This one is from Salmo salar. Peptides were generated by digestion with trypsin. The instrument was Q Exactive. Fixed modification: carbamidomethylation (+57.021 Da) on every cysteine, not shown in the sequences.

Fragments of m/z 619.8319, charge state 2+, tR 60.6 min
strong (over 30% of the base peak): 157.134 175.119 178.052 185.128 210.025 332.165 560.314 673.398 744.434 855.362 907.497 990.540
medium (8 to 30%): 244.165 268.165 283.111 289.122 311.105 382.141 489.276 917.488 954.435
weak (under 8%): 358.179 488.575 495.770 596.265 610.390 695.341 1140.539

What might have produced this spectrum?
1. AIM(+15.99)YALANTVR	99%

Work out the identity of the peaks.
y8 907.50, y7 744.43, y6 673.40, y5 560.31, b3 332.17, y1 175.12, a2 157.13, b2 185.13, y9-CH4SO 990.54, internal M(+15.99)YA 382.14, y4 489.28, internal M(+15.99)Y-CO 283.11, b3-CH4SO 268.17, internal M(+15.99)Y 311.11